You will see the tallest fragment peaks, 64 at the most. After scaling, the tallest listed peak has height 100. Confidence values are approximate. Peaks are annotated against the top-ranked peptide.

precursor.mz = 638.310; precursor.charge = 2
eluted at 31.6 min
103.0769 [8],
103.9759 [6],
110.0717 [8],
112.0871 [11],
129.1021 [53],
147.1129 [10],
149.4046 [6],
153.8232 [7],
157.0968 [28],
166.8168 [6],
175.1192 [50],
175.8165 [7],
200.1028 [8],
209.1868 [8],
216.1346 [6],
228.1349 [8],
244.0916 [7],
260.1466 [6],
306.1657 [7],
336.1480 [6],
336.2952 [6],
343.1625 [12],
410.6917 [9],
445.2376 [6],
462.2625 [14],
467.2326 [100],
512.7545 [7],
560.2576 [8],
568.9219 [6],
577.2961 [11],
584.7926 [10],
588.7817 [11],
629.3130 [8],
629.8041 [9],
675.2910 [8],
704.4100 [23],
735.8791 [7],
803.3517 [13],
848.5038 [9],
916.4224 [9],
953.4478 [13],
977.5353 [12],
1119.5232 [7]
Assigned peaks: 175.1192: y1 +R, 462.2625: y3 +MR, 410.6917: y6++ +QDD, 467.2326: y7++ +L, 1119.5232: y9 +AD, 588.7817: y10++ +G, 157.0968: b2 +VG, 228.1349: b3 +A, 343.1625: b4 +D, 445.2376: y3-NH3, 675.2910: y5-NH3, 803.3517: y6-NH3, 129.1021: a2, 629.3130: precursor-H2O++, 629.8041: precursor-NH3++, 244.0916: int QD, 112.0871: immonium R-NH3
Candidate: VGADLQDDMRR (very high)
Modifications: none
Calculated mass: 1274.6037 Da
Explained intensity: 62%
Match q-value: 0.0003
Protein match: Mitochondrial enolase superfamily member 1 (ENOSF1, Q7L5Y1)
Location: 223-233
Precursor neutral mass: 1274.605 Da
Residues the ladder does not order: Q6-D8, M9-R10

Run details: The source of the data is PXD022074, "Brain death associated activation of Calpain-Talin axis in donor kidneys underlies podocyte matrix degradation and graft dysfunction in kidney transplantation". The sample was prepared from Homo sapiens. The sample: run type: fraction series; material: kidney cortex biopsy, pooled; fraction: gel slice 14. The digestion used trypsin. The instrument was Q Exactive HF.